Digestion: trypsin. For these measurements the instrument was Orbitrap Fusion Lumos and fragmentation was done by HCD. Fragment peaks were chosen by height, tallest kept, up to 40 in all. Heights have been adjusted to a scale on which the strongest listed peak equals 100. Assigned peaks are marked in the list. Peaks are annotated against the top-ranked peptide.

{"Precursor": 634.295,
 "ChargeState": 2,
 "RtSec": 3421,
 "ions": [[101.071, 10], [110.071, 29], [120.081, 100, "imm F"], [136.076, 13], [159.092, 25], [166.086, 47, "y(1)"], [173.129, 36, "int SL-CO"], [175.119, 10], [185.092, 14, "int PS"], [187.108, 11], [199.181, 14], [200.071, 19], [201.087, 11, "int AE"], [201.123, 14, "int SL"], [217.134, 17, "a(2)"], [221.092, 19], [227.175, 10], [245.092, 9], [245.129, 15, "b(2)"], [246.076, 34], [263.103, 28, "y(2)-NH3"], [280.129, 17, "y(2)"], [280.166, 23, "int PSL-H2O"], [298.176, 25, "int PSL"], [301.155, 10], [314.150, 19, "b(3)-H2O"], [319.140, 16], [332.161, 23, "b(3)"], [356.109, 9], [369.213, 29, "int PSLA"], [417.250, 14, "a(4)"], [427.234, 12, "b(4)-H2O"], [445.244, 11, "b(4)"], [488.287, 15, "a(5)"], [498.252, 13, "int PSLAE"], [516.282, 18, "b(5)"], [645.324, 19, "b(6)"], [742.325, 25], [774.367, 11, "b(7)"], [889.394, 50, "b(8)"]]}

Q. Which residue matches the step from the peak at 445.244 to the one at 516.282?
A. Observed 71.038, residue mass 71.037, matched to alanine (A).

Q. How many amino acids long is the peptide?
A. 11 amino acid residues.

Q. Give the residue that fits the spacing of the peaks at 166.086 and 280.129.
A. The difference is 114.043, which corresponds to asparagine (N), residue mass 114.043.

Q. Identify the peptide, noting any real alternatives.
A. FPSLAEEDVNF
Posterior probability: 99%

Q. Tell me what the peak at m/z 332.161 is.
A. What appears at m/z 332.161 is b(3), namely the first 3 residues (FPS), charge 1+.

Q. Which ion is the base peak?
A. Assignment for m/z 120.081: imm F, i.e. the immonium ion of phenylalanine.